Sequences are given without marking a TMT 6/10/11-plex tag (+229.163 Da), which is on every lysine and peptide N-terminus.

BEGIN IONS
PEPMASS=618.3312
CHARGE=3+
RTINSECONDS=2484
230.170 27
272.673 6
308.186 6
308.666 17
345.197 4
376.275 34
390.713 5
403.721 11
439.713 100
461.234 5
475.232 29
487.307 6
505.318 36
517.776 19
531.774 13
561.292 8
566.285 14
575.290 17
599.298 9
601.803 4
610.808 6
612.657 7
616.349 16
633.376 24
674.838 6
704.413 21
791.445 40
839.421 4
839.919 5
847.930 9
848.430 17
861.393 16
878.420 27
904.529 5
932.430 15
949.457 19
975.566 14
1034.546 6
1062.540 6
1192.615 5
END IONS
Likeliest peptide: DRDFDAISAQEK (very high)
Modifications: only the fixed ones | Formula: C74[13C]8H131N19[15N]2O27 | Calculated mass: 1851.9732 Da | Mass error: -0.8 ppm | Intensity explained: 85% | Source protein: Serine/threonine-protein kinase RIO1 (RIOK1, Q9VTL5) | Taxon: Drosophila melanogaster | Order not fixed by the main ion series: R2-D3, F4-D5
Annotation:
376.275,y1
505.318,y2
633.376,y3
704.413,y4
791.445,y5
904.529,y6
975.566,y7
345.197,b1
308.666,b3(2+)
878.420,b5
439.713,b5(2+)
949.457,b6
475.232,b6(2+)
1062.540,b7
531.774,b7(2+)
575.290,b8(2+)
610.808,b9(2+)
674.838,b10(2+)
487.307,y2-H2O
616.349,y3-NH3
308.186,y3-H2O(2+)
599.298,b3-NH3
861.393,b5-NH3
932.430,b6-NH3
566.285,b8-H2O(2+)
601.803,b9-H2O(2+)
1034.546,a7
612.657,precursor-NH3(3+)
230.170,tag ion

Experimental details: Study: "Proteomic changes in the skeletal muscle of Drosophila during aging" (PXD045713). Material from Drosophila melanogaster was analysed. Experimental condition: run type: fraction series; strain: w1118; material: thorax (skeletal muscle), male; mixed conditions: age 1 week and 8 weeks; fraction: 1. The peptides come from proteins digested with trypsin. Precursors were fragmented using HCD; instrument: Orbitrap Fusion.